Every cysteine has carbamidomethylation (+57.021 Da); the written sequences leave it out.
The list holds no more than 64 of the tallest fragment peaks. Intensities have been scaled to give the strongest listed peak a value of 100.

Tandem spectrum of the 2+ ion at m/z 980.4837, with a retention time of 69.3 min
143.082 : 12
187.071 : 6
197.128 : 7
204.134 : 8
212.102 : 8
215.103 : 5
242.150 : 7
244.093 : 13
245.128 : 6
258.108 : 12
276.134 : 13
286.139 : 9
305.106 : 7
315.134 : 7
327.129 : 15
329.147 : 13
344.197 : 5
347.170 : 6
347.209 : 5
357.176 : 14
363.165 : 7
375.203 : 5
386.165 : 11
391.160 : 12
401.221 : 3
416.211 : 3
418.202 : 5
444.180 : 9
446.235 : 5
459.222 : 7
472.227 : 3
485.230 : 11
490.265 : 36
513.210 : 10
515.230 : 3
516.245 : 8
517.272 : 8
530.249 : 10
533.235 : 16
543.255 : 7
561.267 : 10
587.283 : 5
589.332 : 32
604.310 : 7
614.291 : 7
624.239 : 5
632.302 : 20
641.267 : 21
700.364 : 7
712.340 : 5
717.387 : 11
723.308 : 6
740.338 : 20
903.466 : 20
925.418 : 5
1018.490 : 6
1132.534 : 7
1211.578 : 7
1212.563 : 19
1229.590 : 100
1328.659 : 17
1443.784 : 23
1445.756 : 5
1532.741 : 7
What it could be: {"AAVDAGFVPNDWQVGQTGK": "almost certain, 99%"}
Chemical formula: C87H130N24O28 | Calculated monoisotopic mass: 1958.9486 Da | Backbone bonds with an ion: 14 of 18 | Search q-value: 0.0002 | Precursor neutral mass: 1958.953 Da | Order taken from the database: G15-T17, G18-K19
Explained peaks:
mz,ion
143.082,b2
187.071,int DA
197.128,int VP
204.134,y2
212.102,int PN
215.103,int VD
242.150,b3
244.093,int DAG
276.134,int AGF
286.139,int AVD
327.129,int PND
344.197,int FVP
357.176,b4
375.203,int AGFV
391.160,int DAGF
401.221,int GFVP
416.211,y4-NH3
485.230,b6
490.265,y5
513.210,int PNDW
589.332,y6
604.310,a7
614.291,b7-H2O
632.302,b7
641.267,int PNDWQ
700.364,y7-NH3
717.387,y7
740.338,int PNDWQV
903.466,y8
1018.490,y9
1132.534,y10
1211.578,y11-H2O
1212.563,y11-NH3
1229.590,y11
1328.659,y12
1532.741,y14

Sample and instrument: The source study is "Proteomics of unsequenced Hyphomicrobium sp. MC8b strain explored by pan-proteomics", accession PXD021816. Species: Hyphomicrobium sp. MC8b. Sample details: strain: MC8b; material: cells; medium: mineral minimal medium; time: exponential phase; genome: PRJEB40967. Proteins were proteolysed with trypsin. Mass spectrometer: Q Exactive HF.